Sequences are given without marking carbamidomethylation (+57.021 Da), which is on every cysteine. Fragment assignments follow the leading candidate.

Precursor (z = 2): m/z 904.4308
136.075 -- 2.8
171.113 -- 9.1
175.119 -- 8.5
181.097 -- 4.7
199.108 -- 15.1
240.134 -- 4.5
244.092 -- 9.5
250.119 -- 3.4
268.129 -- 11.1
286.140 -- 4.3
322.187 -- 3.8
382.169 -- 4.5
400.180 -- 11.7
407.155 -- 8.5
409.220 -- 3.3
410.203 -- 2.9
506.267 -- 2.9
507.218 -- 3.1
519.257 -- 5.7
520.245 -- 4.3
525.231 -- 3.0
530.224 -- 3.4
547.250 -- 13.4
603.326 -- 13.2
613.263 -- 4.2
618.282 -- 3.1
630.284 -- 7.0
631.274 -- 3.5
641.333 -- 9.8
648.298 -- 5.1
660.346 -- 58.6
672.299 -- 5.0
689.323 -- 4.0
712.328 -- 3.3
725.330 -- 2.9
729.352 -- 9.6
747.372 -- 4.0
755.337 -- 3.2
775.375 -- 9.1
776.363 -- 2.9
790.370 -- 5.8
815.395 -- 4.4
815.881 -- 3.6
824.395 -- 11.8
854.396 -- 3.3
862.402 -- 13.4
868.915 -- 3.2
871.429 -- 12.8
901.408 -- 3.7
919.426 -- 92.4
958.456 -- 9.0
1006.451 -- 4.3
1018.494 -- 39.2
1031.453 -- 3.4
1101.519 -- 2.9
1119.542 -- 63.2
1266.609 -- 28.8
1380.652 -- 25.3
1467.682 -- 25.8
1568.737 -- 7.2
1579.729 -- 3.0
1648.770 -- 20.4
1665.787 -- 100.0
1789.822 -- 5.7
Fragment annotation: 175.119 y1, 322.187 y2, 409.220 y3, 506.267 y4, 603.326 y5, 660.346 y6, 775.375 y7, 862.402 y8, 919.426 y9, 1018.494 y10, 1119.542 y11, 1266.609 y12, 1380.652 y13, 1467.682 y14, 1568.737 y15, 1665.787 y16, 868.915 y17^2, 240.134 b3, 689.323 b7, 790.370 b8, 901.408 y9-H2O, 776.363 y15-NH3^2, 1648.770 y16-NH3, 824.395 y16-H2O^2, 410.203 b5-H2O, 525.231 b6-NH3, 672.299 b7-NH3, 871.429 b9-H2O, 171.113 int. PT-CO, 181.097 int. PT-H2O, 199.108 int. PT, 268.129 int. PTS-H2O, 286.140 int. PTS, 400.180 int. PTSN, 547.250 int. PTSNF, 648.298 int. PTSNFT
Rank 1: AAPTSNFTVGSDGPPSFR - confident
PTMs: none
Calculated monoisotopic mass: 1806.8537 Da
Precursor mass error: -3.7 ppm
Backbone bonds with an ion: 17 of 17
Measured neutral mass: 1806.847 Da
Residues the ladder does not order: none

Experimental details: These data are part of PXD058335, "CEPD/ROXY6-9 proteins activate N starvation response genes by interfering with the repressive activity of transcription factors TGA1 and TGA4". The sample was sourced from Arabidopsis thaliana. Conditions of this sample: strain: Col-0; material: root; treatment: biotin 150 µM, 1 h; extract: streptavidin pull-down of biotinylated proteins. The proteins had been digested by trypsin. Mass spectrometer used: Q Exactive HF. The peak lists were processed by MaxQuant, which moves fragments of known charge to their 1+ m/z.